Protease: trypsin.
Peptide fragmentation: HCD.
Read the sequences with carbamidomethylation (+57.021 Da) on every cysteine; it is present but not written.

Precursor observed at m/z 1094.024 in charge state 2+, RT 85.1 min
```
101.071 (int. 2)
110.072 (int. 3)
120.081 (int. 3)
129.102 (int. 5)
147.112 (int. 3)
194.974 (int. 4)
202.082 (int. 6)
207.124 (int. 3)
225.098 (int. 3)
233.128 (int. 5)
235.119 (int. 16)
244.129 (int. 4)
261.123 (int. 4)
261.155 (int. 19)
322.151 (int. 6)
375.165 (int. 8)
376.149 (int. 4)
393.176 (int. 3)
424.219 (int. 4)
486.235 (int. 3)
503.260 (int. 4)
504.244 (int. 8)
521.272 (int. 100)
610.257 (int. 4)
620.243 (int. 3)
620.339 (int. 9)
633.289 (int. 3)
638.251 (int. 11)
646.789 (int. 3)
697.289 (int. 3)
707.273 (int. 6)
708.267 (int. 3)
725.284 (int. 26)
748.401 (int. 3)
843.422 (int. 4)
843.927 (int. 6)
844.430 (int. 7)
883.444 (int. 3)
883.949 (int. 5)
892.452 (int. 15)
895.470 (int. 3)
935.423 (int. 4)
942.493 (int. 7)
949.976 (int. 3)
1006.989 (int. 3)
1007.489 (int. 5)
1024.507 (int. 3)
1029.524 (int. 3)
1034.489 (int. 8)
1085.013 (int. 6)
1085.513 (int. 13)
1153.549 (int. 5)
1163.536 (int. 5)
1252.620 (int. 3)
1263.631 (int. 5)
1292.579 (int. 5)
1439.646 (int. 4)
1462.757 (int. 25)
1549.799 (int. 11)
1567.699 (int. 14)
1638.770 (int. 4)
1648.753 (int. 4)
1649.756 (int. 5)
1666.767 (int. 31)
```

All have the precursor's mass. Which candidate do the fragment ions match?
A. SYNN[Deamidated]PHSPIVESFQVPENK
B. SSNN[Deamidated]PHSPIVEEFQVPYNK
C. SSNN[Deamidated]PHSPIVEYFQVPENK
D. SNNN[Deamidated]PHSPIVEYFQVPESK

Option: B; peptide: SSNN[Deamidated]PHSPIVEEFQVPYNK. Compare the matched b and y ions: 2 for A, 26 for B, 16 for C and 2 for D.

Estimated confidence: 0.90
Runners-up: SSN[Deamidated]NPHSPIVEEFQVPYNK (0.10)
Fragment assignments for the first candidate: 147.112 [y1]; 261.155 [y2]; 424.219 [y3]; 521.272 [y4]; 620.339 [y5]; 748.401 [y6]; 895.470 [y7]; 1024.507 [y8]; 1153.549 [y9]; 1252.620 [y10]; 1462.757 [y12]; 1549.799 [y13]; 843.927 [y14++]; 892.452 [y15++]; 949.976 [y16++]; 1006.989 [y17++]; 638.251 [b6]; 725.284 [b7]; 935.423 [b9]; 1034.489 [b10]; 1163.536 [b11]; 1292.579 [b12]; 646.789 [b12++]; 1439.646 [b13]; 1567.699 [b14]; 1666.767 [b15]; 129.102 [y1-H2O]; 244.129 [y2-NH3]; 503.260 [y4-H2O]; 504.244 [y4-NH3]; 1007.489 [y8-NH3]; 883.444 [y15-H2O++]; 883.949 [y15-NH3++]; 620.243 [b6-H2O]; 707.273 [b7-H2O]; 1648.753 [b15-H2O]; 1649.756 [b15-NH3]; 261.123 [a3]; 610.257 [a6]; 697.289 [a7]; 1638.770 [a15]; 1085.013 [precursor-H2O++]; 1085.513 [precursor-NH3++]; 202.082 [int SN]; 207.124 [int PH-CO]; 225.098 [int HS]; 235.119 [int PH]; 322.151 [int PHS]; 375.165 [int PYN]; 101.071 [imm. Q]; 110.072 [imm. H]; 120.081 [imm. F]; 844.430 [y14++ isotope]